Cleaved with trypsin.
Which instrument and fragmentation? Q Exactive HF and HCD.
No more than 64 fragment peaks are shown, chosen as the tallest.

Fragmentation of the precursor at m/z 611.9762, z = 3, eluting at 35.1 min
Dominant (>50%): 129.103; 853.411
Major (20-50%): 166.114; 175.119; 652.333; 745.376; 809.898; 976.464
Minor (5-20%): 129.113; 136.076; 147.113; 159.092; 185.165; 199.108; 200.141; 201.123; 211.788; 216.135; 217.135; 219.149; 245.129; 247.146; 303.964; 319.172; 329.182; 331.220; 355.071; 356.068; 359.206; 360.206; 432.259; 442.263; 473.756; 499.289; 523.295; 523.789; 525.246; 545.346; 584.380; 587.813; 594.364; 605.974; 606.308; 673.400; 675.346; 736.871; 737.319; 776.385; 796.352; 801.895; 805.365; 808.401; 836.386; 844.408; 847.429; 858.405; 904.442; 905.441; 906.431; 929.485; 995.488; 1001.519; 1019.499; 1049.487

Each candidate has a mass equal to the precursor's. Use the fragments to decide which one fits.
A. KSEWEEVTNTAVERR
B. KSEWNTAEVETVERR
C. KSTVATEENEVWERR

The answer is A, KSEWEEVTNTAVERR. A count of matched b and y ions gives 11 for A, 8 for B and 7 for C.

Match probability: 0.99
Explained peaks:
| m/z | ion |
|---|---|
| 175.119 | y1 |
| 331.220 | y2 |
| 166.114 | y2++ |
| 473.756 | y8++ |
| 523.295 | y9++ |
| 587.813 | y10++ |
| 652.333 | y11++ |
| 745.376 | y12++ |
| 809.898 | y13++ |
| 853.411 | y14++ |
| 216.135 | b2 |
| 929.485 | y8-NH3 |
| 844.408 | y14-H2O++ |
| 199.108 | b2-NH3 |
| 605.974 | p-H2O+++ |
| 201.123 | int VT |
| 129.113 | imm R |
| 159.092 | imm W |